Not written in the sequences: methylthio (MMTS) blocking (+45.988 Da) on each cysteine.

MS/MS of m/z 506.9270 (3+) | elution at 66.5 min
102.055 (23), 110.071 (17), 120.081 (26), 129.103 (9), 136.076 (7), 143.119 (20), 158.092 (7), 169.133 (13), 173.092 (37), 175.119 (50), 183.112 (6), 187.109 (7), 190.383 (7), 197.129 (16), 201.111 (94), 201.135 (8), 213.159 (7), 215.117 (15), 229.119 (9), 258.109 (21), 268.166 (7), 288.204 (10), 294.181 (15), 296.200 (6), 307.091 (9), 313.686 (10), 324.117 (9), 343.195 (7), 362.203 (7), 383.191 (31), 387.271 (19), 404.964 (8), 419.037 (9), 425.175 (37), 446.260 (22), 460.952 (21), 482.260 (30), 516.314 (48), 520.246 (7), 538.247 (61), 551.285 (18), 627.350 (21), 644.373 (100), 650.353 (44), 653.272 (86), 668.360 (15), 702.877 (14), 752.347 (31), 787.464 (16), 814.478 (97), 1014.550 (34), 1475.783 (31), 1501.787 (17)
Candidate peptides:
- VPVADVSVVDLTCR [99%]
PTMs: only the fixed ones; Calculated monoisotopic mass: 1517.7582 Da; Precursor error: +0.6 ppm; Cleavages seen: 9 of 13; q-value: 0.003; Observed mass: 1517.759 Da; Order not shown by the fragments: V1-P2, A4-D5, V6-S7, L11-T12
Peaks accounted for: 158.09 = y1-NH3 | 169.13 = a2 | 175.12 = y1 | 197.13 = b2 | 268.17 = int. PVA | 296.20 = b3 | 307.09 = y2-NH3 | 324.12 = y2 | 383.19 = int. PVAD | 482.26 = b5 | 538.25 = y4 | 650.35 = b7-H2O | 653.27 = y5 | 668.36 = b7 | 752.35 = y6
Looks chimeric with: AEGLQEVLR (2+, m/z 507.78): 258.11 = b3 | 288.20 = y2 | 387.27 = y3 | 516.31 = y4 | 644.37 = y5 | 814.48 = y7

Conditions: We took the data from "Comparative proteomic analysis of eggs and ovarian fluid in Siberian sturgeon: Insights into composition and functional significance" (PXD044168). The sample comes from Acipenser baerii. Protease for the digest: trypsin. Mass spectrometer: Orbitrap Exploris 480.